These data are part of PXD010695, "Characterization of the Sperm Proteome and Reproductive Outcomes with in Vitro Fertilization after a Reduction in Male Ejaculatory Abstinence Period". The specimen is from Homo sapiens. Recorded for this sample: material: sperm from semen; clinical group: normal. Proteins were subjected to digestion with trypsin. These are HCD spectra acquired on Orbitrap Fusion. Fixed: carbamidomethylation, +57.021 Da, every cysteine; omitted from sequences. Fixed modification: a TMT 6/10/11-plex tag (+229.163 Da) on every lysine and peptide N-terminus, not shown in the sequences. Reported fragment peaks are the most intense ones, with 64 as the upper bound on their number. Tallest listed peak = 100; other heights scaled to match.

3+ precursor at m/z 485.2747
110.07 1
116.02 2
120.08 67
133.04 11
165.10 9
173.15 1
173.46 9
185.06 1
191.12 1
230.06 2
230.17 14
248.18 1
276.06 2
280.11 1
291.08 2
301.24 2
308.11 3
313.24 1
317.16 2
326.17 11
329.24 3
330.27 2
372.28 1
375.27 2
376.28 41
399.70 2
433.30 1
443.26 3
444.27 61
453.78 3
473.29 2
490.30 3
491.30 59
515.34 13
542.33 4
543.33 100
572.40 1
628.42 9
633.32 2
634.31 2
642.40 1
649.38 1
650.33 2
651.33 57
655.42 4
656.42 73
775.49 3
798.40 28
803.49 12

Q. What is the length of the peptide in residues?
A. The peptide is 8 residues long.

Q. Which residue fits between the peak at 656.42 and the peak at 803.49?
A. That is a gap of 147.07, so it matches phenylalanine (F) (residue mass 147.07).

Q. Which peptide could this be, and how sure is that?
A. VDVIFCDK (confident, 99%)

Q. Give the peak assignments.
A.
imm F 120.08
imm C(cam) 133.04
cleaved tag 230.17
internal CD 276.06
internal FC-CO 280.11
a1 301.24
internal FC 308.11
y3-H2O²⁺ 317.16
y3²⁺ 326.17
b1 329.24
y1 376.28
y4²⁺ 399.70
b2 444.27
y2-H2O 473.29
y2 491.30
a3 515.34
b3 543.33
a4 628.42
y3-H2O 633.32
y3-NH3 634.31
y3 651.33
b4 656.42
a5 775.49
y4 798.40
b5 803.49

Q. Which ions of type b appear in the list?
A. b1, b2, b3, b4 and b5.

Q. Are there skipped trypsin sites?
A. No.

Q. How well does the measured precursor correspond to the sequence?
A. Error -2.0 ppm vs. calculated m/z 485.2757.